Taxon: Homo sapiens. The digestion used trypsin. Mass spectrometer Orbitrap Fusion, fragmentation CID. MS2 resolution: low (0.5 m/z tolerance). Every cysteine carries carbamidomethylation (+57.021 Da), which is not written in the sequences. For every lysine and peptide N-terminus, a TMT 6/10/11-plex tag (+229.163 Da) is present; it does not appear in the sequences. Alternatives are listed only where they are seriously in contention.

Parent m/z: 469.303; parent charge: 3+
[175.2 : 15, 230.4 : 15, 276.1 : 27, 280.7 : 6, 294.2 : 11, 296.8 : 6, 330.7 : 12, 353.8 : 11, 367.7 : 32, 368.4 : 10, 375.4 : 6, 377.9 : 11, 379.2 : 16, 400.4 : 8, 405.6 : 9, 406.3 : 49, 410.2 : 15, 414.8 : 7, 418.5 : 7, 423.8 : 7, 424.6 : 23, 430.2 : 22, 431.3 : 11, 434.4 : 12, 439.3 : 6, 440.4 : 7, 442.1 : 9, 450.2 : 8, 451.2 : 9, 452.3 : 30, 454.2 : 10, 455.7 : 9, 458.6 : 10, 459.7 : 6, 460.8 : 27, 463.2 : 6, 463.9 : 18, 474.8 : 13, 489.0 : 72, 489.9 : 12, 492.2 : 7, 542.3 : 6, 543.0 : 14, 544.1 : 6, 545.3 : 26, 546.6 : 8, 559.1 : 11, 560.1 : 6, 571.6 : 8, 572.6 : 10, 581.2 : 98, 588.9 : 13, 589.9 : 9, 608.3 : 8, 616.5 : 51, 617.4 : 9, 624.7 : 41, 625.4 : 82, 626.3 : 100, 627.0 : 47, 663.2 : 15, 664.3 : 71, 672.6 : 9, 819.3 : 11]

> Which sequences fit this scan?
KFIEIAAR - 99%

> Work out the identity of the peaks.
175.2 is y(1), 294.2 is b(1) 2+, 367.7 is b(2) 2+, 410.2 is y(7) 2+, 424.6 is b(3) 2+, 430.2 is y(4), 489.0 is b(4) 2+, 542.3 is y(5)-NH3, 545.3 is b(5) 2+, 581.2 is b(6) 2+, 616.5 is b(7) 2+, 672.6 is y(6)

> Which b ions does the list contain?
b1, b2, b3, b4, b5, b6 and b7.

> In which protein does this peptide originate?
Heterogeneous nuclear ribonucleoprotein U (HNRNPU, Q00839), residues 565 to 572.

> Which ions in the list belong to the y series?
y1, y4, y6 and y7.

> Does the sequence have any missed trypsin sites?
1 found, after K1.